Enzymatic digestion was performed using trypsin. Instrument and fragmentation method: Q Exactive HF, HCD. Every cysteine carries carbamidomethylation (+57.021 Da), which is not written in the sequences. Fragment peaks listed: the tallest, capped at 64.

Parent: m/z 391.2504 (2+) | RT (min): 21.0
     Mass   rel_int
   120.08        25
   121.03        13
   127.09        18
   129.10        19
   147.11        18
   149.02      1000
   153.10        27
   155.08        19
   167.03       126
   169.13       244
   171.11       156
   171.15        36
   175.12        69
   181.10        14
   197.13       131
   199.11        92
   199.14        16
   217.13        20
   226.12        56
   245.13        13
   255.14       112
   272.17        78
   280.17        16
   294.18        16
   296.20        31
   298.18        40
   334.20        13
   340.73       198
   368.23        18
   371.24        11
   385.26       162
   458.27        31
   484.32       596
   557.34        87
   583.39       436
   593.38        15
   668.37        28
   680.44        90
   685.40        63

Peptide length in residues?
The peptide has 7 residues.

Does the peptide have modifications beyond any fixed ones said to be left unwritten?
Negative.

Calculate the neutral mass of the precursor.
Computed: 780.486 Da. Method: (m/z − 1.00728) × 2.

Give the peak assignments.
175.12: y1 +R
272.17: y2 +P
385.26: y3 +L
484.32: y4 +V
583.39: y5 +V
680.44: y6 +P
340.73: y6 2+
199.11: b2 +TP
298.18: b3 +V
255.14: y2-NH3
368.23: y3-NH3
181.10: b2-H2O
280.17: b3-H2O
171.11: a2
169.13: int. PV-CO
171.15: int. VV-CO
197.13: int. PV
199.14: int. VV
296.20: int. PVV

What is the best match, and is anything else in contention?
TPVVLPR
How sure: 0.99
Could also be: none

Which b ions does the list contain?
b2 and b3.

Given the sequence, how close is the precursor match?
The m/z calculates to 391.2502, so the error is +0.6 ppm.

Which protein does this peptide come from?
Angiotensinogen (AGT, P01019), residues 222 to 228.

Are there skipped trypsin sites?
Missed sites: 0.